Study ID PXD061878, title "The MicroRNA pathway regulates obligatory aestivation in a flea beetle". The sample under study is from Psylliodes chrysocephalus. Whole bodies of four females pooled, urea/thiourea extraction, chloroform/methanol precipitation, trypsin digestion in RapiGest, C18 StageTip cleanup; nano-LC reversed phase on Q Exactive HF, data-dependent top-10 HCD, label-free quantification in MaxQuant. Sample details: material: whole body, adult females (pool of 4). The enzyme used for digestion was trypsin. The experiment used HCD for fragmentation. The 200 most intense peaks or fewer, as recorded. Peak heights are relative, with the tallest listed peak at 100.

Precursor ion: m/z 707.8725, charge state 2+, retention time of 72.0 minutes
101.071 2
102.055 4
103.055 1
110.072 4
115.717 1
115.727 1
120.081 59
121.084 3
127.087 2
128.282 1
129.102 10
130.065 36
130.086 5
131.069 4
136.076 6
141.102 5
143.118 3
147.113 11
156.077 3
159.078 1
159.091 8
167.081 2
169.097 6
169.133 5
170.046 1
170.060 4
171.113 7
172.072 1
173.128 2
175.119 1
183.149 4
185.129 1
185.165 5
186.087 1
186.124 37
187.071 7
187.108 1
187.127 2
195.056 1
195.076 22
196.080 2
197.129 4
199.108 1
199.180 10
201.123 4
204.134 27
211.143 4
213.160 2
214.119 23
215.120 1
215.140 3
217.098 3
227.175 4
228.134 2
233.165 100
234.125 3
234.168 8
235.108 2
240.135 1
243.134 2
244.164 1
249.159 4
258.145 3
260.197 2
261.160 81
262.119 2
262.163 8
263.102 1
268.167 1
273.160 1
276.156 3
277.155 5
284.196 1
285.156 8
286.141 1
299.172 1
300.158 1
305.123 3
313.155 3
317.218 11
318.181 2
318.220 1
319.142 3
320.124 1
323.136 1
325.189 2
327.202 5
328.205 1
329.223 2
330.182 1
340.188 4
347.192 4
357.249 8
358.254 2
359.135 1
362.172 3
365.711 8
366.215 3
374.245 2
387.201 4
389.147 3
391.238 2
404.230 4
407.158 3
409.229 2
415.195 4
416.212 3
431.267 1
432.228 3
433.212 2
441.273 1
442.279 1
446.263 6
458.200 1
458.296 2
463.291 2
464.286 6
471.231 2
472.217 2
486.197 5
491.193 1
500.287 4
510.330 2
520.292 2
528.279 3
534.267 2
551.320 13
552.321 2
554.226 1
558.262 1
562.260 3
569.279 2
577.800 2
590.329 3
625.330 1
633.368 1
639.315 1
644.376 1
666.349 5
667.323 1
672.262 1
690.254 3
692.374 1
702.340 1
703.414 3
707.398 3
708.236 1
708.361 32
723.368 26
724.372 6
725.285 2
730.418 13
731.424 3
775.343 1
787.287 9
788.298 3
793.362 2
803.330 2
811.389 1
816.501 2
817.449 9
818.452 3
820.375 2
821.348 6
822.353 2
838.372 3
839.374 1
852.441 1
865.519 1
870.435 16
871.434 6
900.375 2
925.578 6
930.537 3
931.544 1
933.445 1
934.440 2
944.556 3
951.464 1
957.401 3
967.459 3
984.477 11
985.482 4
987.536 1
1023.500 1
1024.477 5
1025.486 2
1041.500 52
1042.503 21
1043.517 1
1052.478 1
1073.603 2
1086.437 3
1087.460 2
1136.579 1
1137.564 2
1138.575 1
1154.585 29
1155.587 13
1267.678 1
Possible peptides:
1) FLIGNFGDSFIGK (confident)
Modified residues: none
Matched intensity: 59%
Bonds covered: 12 of 12
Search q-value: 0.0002
Source protein: Cytochrome P450 (PSYICH_LOCUS11538, A0A9P0GI74)
Residues: 36-48
Protein's organism: Psylliodes chrysocephalus
Observed mass: 1413.730 Da
Fragment annotation: y1 (147.113); y2 (204.134); y3 (317.218); y4 (464.286); y5 (551.320); y6 (666.349); y7 (723.368); y8 (870.435); y9 (984.477); y10 (1041.500); y11 (1154.585); y11++ (577.800); y12 (1267.678); b2 (261.160); b3 (374.245); b4 (431.267); b6 (692.374); b9 (951.464); y1-H2O (129.102); y1-NH3 (130.086); y2-H2O (186.124); y2-NH3 (187.108); y9-NH3 (967.459); y10-NH3 (1024.477); y11-H2O (1136.579); y11-NH3 (1137.564); y11-NH3++ (569.279); y12-H2O++ (625.330); b5-NH3 (528.279); b9-H2O (933.445); b9-NH3 (934.440); a2 (233.165); int(IG-CO) (143.118); int(IG) (171.113); int(GN) (172.072); int(LI-CO) (199.180); int(SF-H2O) (217.098); int(LI) (227.175); int(NF-CO) (234.125); int(SF) (235.108); int(NF) (262.119); int(LIG) (284.196); int(IGN) (285.156); int(FIG) (318.181); int(GNF) (319.142); int(FGD) (320.124); int(FGDS) (407.158); int(IGNF) (432.228); imm F (120.081); imm F isotope (121.084); y2-H2O isotope (187.127); a2 isotope (234.168); b2 isotope (262.163); y3 isotope (318.220); y5 isotope (552.321); y7 isotope (724.372); y8 isotope (871.434); y9 isotope (985.482); y10-NH3 isotope (1025.486); y10 isotope (1042.503); y11-NH3 isotope (1138.575); y11 isotope (1155.587)